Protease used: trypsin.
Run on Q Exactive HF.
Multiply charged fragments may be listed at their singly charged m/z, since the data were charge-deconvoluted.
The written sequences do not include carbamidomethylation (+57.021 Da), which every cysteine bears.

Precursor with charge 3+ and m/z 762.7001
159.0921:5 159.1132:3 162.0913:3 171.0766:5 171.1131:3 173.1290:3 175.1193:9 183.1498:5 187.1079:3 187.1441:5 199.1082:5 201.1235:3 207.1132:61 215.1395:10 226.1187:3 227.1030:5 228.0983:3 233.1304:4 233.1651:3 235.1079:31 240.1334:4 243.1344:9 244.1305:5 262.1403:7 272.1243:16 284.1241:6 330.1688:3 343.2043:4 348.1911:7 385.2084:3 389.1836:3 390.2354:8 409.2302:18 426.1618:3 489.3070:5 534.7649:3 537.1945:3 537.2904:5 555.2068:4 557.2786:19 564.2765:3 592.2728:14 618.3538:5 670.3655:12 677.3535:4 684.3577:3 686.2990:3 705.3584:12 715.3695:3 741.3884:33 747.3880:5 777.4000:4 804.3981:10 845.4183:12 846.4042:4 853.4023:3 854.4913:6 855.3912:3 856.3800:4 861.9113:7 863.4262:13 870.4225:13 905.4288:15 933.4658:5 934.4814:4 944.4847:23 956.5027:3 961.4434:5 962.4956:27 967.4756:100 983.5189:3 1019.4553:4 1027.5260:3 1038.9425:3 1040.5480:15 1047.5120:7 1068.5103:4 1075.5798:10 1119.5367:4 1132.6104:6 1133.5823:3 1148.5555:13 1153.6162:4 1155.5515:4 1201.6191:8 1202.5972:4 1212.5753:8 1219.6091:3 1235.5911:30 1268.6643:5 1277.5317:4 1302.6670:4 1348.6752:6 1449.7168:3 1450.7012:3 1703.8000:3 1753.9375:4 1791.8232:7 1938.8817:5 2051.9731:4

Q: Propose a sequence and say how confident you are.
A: SFLESN[Deamidated]GTTLSTNWEEVKDK (confident, 99%)

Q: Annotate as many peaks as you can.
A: 207.1132 -> a2; 235.1079 -> b2; 1235.5911 -> y10; 905.4288 -> y16++; 1148.5555 -> y9; 804.3981 -> y14++; 390.2354 -> y3; 348.1911 -> b3; 262.1403 -> y2; 1791.8232 -> y16-H2O; 861.9113 -> y15++; 1047.5120 -> y8; 1348.6752 -> y11; 961.4434 -> y17-NH3++; 1938.8817 -> y17; 244.1305 -> y2-H2O; 489.3070 -> y4; 159.0921 -> Imm-W; 933.4658 -> y7; 618.3538 -> y5; 747.3880 -> y6; 2051.9731 -> y18; 187.1079 -> y3-NH3++; 853.4023 -> y15-NH3++; 1449.7168 -> y12; 330.1688 -> int(LES)

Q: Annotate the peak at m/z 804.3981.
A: m/z 804.3981 = y14++; the last 14 residues (GTTLSTNWEEVKDK), charge 2+.